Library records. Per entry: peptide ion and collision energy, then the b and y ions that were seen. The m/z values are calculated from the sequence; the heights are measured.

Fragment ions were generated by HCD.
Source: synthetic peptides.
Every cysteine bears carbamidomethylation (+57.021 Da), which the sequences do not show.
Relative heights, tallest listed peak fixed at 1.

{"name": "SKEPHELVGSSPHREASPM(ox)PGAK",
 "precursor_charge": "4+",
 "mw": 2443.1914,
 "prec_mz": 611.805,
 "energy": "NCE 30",
 "mz": [762.865,411.211,724.016,812.399,354.669,700.681,868.941,668.330,460.745,216.134,647.322,345.177,743.695,708.331,734.354,690.838,147.113,691.665,372.224,616.312,821.415,774.381,290.148,489.256],
 "intensity": [1.00,0.47,0.47,0.42,0.37,0.35,0.33,0.31,0.29,0.28,0.25,0.21,0.18,0.17,0.17,0.14,0.12,0.12,0.11,0.10,0.09,0.09,0.09,0.08],
 "assignment": ["y15^2+","b7^2+","b20^3+","y16^2+","b6^2+","y20^3+","y17^2+","y19^3+","b8^2+","b2","y12^2+","b3","y21^3+","b6","y14^2+","y13^2+","y1","b19^3+","y4","y6","b7","y8","b5^2+","b9^2+"]}

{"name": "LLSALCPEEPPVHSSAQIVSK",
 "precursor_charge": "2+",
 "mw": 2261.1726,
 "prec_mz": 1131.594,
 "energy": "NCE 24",
 "mz": [1249.690,1604.828,1013.497,658.359,882.933,1018.510,385.245,802.918,498.329,1764.859,956.516,234.145,939.475,333.213,819.457,974.993,1378.733,1015.025,446.297,574.356,1443.730,1110.550,1152.637,732.425,625.349,314.207,884.455,1058.541,965.491,1075.052,908.949,1507.775,645.393],
 "intensity": [1.00,0.82,0.36,0.36,0.32,0.26,0.23,0.18,0.18,0.15,0.14,0.13,0.12,0.10,0.10,0.09,0.08,0.07,0.06,0.05,0.05,0.05,0.05,0.04,0.04,0.04,0.04,0.04,0.04,0.04,0.04,0.03,0.03],
 "assignment": ["y12","y15","b9","b6","y16^2+","y19^2+","b4","y15^2+","b5","y16","y9","y2","y17^2+","y3","y8","y18^2+","y13","b19^2+","y4","y5","b13","b10","y11","y7","y12^2+","b3","b8","b20^2+","b18^2+","y20^2+","b17^2+","y14","y6"]}

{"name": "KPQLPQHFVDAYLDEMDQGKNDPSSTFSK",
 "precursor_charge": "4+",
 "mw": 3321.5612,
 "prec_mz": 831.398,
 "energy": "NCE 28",
 "mz": [753.378,415.238,488.772,692.409,631.338,595.819,829.468,234.145,826.925,712.870,1167.564,1124.489,982.448,538.306,893.383,1174.023,891.446,467.298,949.925,482.261,381.213,769.412,147.113,1031.457,868.405,648.315,226.155,835.870,771.349,1065.496,857.404,1078.510,705.828,1110.543,952.764,569.293,584.286,877.727,1295.623,1247.558,354.214,976.536,956.967,656.325,1014.480,1285.603,1107.020,1261.669,555.775],
 "intensity": [1.00,0.65,0.63,0.57,0.45,0.40,0.29,0.28,0.26,0.25,0.25,0.24,0.24,0.23,0.22,0.20,0.20,0.19,0.18,0.17,0.17,0.16,0.16,0.15,0.15,0.15,0.13,0.12,0.12,0.10,0.10,0.09,0.09,0.08,0.08,0.08,0.07,0.07,0.07,0.07,0.06,0.06,0.05,0.05,0.05,0.05,0.05,0.05,0.04],
 "assignment": ["y7","b7^2+","b8^2+","b6","b11^2+","b10^2+","b7","y2","b14^2+","b12^2+","y11","y20^2+","y9","b9^2+","y16^2+","y21^2+","b15^2+","b4","y17^2+","y4","y3","b13^2+","y1","y18^2+","y8","y12^2+","b2","y15^2+","y14^2+","y28^3+","b22^3+","b18^2+","y13^2+","y10","y25^3+","y5","y11^2+","y23^3+","y12","y22^2+","b3","b8","b16^2+","y6","b17^2+","b22^2+","b19^2+","b11","y10^2+"]}

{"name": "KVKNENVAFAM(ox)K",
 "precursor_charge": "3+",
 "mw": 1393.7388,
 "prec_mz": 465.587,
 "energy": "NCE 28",
 "mz": [583.291,512.254,584.295,365.185,713.394,682.359,294.148,406.735,633.829,357.201,599.351,228.171,147.113,812.462,796.402,442.253,1039.488,292.149,515.788,256.630,883.500,300.179,356.266,551.306,341.683,470.309,925.445,1030.568],
 "intensity": [1.00,0.65,0.36,0.26,0.17,0.15,0.13,0.13,0.12,0.10,0.09,0.07,0.06,0.05,0.04,0.04,0.04,0.03,0.03,0.03,0.03,0.03,0.02,0.02,0.02,0.01,0.01,0.01],
 "assignment": ["y5","y4","y10^2+","y3","b6","y6","y2","b7^2+","y11^2+","b6^2+","b5","b2","y1","b7","y7","b8^2+","y9","y5^2+","b9^2+","y4^2+","b8","b5^2+","b3","b10^2+","y6^2+","b4","y8","b9"]}

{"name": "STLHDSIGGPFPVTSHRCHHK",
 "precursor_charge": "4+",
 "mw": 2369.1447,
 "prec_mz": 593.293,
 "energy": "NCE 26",
 "mz": [629.815,868.416,808.897,751.875,501.586,703.349,420.212,483.238,811.394,754.373,469.235,641.289,556.772,581.288,780.386,531.754,520.593,1112.527,1112.537,539.600,737.362,147.113,434.712,728.029,554.257,406.201,189.087,975.468,284.172,690.334,577.295,439.230,377.690],
 "intensity": [1.00,0.25,0.17,0.14,0.14,0.13,0.12,0.07,0.06,0.05,0.05,0.05,0.04,0.04,0.04,0.04,0.04,0.03,0.03,0.03,0.02,0.02,0.01,0.01,0.01,0.01,0.01,0.01,0.01,0.01,0.01,0.01,0.01],
 "assignment": ["y10^2+","b9","y14^2+","y12^2+","y12^3+","y11^2+","y10^3+","b10^2+","b8","b7","y11^3+","b6","b11^2+","y9^2+","y13^2+","y8^2+","y13^3+","b20^2+","b11","y14^3+","y5","y1","b9^2+","y19^3+","b5","b8^2+","b2","b18^2+","y2","y18^3+","y15^3+","b4","b7^2+"]}

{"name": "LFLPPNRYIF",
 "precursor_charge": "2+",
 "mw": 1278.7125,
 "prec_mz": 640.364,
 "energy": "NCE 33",
 "mz": [906.483,453.745,261.160,809.430,166.086,1019.567,405.219,1001.557,712.378,374.244,279.170],
 "intensity": [1.00,0.76,0.55,0.47,0.20,0.14,0.06,0.04,0.03,0.03,0.03],
 "assignment": ["y7","y7^2+","b2","y6","y1","y8","y6^2+","b8","y5","b3","y2"]}

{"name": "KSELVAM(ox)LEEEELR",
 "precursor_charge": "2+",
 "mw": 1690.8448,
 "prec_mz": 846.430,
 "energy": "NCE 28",
 "mz": [1135.530,557.329,288.203,1234.598,1064.493,917.457,804.373,458.261,175.119,628.366,675.331,546.288,345.177,216.134,417.246,775.402,1347.682,888.486,1017.529,782.382,1563.757,1404.656,674.345,1146.571,738.866,1476.725,759.374],
 "intensity": [1.00,0.69,0.38,0.38,0.35,0.35,0.33,0.32,0.25,0.24,0.23,0.15,0.15,0.13,0.11,0.11,0.11,0.11,0.08,0.08,0.07,0.07,0.06,0.05,0.04,0.04,0.03],
 "assignment": ["y9","b5","y2","y10","y8","y7","y6","b4","y1","b6","y5","y4","b3","b2","y3","b7","y11","b8","b9","y13^2+","y13","b12","y11^2+","b10","y12^2+","y12","b13^2+"]}

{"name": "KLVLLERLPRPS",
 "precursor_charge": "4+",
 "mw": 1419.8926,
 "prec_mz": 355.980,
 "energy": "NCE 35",
 "mz": [484.288,427.746,341.255,540.830,456.257,363.224,454.339,203.103,242.186,569.341,359.204,228.632,106.050,590.364,426.787,323.194,285.174],
 "intensity": [1.00,0.68,0.33,0.20,0.17,0.15,0.14,0.14,0.08,0.07,0.02,0.01,0.01,0.01,0.01,0.01,0.01],
 "assignment": ["y8^2+","y7^2+","b3","y9^2+","y4","y6^2+","b4","y2","b2","y5","y3","y4^2+","y1","y10^2+","b7^2+","y8^3+","y5^2+"]}

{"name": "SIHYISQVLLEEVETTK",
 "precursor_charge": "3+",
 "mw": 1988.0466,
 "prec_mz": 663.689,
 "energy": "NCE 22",
 "mz": [835.404,948.488,928.489,521.290,464.748,706.362,1041.573,474.748,1061.573,577.832,829.420,577.319,478.251,531.290,349.208,642.353,415.214,706.875,614.330,248.160,1154.657,1160.641,756.409,418.206,147.113,580.824,701.362,501.246,338.182,820.930,871.454,1412.742,1283.699,201.123,644.853],
 "intensity": [1.00,0.87,0.71,0.60,0.58,0.45,0.35,0.28,0.27,0.26,0.26,0.24,0.19,0.17,0.16,0.14,0.12,0.11,0.07,0.05,0.05,0.05,0.04,0.04,0.04,0.04,0.03,0.03,0.02,0.02,0.01,0.01,0.01,0.01,0.01],
 "assignment": ["y7","y8","b8","b9^2+","b8^2+","y6","b9","y8^2+","y9","b10^2+","b7","y5","y4","y9^2+","y3","b11^2+","b7^2+","b12^2+","b5","y2","b10","y10","b13^2+","y7^2+","y1","y10^2+","b6","b4","b3","b14^2+","b15^2+","b12","b11","b2","y11^2+"]}

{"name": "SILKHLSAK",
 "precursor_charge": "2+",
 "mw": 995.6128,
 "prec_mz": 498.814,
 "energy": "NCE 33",
 "mz": [796.504,555.325,201.123,683.420,398.756,147.113,305.182,418.266,218.150,579.361,692.445,779.477,850.515,455.298,342.214,314.207,390.242,278.166,442.302,346.726,425.761,909.588],
 "intensity": [1.00,0.88,0.68,0.68,0.56,0.37,0.33,0.27,0.20,0.15,0.12,0.11,0.11,0.10,0.09,0.07,0.06,0.04,0.02,0.01,0.01,0.01],
 "assignment": ["y7","y5","b2","y6","y7^2+","y1","y3","y4","y2","b5","b6","b7","b8","y8^2+","y6^2+","b3","b7^2+","y5^2+","b4","b6^2+","b8^2+","y8"]}

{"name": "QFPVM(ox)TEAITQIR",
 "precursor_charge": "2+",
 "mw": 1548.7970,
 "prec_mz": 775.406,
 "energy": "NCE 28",
 "mz": [637.842,1274.677,931.521,1078.556,517.309,701.430,830.473,711.376,276.134,630.393,175.119,1177.625,416.262,539.782,288.203,373.187,589.316],
 "intensity": [1.00,0.37,0.26,0.20,0.16,0.16,0.11,0.09,0.09,0.08,0.07,0.05,0.04,0.04,0.02,0.01,0.01],
 "assignment": ["y11^2+","y11","y8","y9","y4","y6","y7","y12^2+","b2","y5","y1","y10","y3","y9^2+","y2","b3","y10^2+"]}

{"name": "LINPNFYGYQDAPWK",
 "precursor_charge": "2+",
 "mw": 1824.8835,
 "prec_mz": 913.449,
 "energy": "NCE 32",
 "mz": [430.245,1127.516,964.452,1485.680,227.175,1274.584,501.282,341.218,743.344,616.309,147.113,333.192],
 "intensity": [1.00,0.90,0.89,0.75,0.74,0.45,0.34,0.31,0.29,0.25,0.24,0.22],
 "assignment": ["y3","y9","y8","y12","b2","y10","y4","b3","y12^2+","y5","y1","y2"]}

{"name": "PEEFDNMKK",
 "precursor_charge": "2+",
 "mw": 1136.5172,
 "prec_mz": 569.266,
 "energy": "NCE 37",
 "mz": [147.113,227.103,1040.472,911.429,520.291,356.145,275.208,618.241,406.248,456.218],
 "intensity": [1.00,0.55,0.40,0.38,0.26,0.23,0.23,0.22,0.21,0.19],
 "assignment": ["y1","b2","y8","y7","y4","b3","y2","b5","y3","y7^2+"]}